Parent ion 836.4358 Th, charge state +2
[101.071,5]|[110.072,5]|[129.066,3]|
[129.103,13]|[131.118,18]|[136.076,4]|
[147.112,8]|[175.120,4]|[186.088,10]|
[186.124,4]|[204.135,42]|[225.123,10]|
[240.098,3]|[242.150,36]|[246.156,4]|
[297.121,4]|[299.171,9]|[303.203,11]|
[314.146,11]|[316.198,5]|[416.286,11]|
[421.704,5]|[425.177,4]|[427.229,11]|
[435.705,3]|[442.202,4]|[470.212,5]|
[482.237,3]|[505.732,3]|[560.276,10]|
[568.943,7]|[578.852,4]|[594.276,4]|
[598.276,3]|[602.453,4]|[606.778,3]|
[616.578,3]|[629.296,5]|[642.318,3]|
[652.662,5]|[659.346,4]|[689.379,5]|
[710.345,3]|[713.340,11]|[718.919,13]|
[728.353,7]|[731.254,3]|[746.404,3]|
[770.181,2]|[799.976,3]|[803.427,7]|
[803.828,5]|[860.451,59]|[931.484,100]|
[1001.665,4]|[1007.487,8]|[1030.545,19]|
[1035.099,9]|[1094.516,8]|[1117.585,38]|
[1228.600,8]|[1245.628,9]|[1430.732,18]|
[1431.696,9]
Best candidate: IQGQQSVAGGGGSELVGK [secure, 99%]
Formula: C69H118N22O26
Calculated mass: 1670.8588 Da
Matched intensity: 68%
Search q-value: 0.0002
Species: Trypanosoma brucei
Observed mass: 1670.857 Da
Stretches of unproven order: I1-Q2, G12-E14
Fragment annotation: 101.071 is Q immonium, 129.066 is internal AG, 129.103 is y1-H2O+, 147.112 is y1+, 186.088 is internal QG, 186.124 is y2-H2O+, 204.135 is y2+, 225.123 is b2-NH3+, 242.150 is b2+, 299.171 is b3+, 303.203 is y3+, 314.146 is internal QGQ, 416.286 is y4+, 427.229 is b4+, 442.202 is internal QGQQ, 642.318 is b6+, 689.379 is y7+, 746.404 is y8+, 803.427 is y9+, 860.451 is y10+, 931.484 is y11+, 1030.545 is y12+, 1117.585 is y13+, 1245.628 is y14+, 1430.732 is y16+

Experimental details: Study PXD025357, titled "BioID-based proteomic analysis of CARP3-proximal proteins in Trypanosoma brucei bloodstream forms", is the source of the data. Origin (species): Trypanosoma brucei. Sample details: material: cells; time: bloodstream form. Digested with trypsin. Which instrument? Q Exactive. Multiply charged fragments may be listed at their singly charged m/z, since the data were charge-deconvoluted.